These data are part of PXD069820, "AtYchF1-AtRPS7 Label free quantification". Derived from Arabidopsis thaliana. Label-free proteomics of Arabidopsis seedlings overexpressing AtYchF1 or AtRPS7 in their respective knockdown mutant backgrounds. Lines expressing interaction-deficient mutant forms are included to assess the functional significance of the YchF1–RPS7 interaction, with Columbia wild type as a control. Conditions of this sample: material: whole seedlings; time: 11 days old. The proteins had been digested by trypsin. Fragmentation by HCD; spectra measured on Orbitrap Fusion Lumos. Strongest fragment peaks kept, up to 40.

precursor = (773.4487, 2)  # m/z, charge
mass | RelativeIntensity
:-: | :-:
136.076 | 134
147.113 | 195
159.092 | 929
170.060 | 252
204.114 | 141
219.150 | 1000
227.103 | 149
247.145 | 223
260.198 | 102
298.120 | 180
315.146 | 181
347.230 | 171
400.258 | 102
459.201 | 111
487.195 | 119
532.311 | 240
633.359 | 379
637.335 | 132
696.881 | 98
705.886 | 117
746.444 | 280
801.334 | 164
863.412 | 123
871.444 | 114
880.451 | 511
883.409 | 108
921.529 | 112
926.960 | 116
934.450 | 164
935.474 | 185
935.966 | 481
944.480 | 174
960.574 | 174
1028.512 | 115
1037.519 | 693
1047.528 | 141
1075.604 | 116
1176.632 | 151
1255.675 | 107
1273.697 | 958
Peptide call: [Carbamyl]-ILQAGVHVVVGTPGR - doubtful; TVLADSVIISTGAVAK at M+1 - doubtful
Another sequence also explains some of the peaks.
Observed mass: 1544.883 Da
Matched peaks (best match): 960.57 b9, 921.53 y9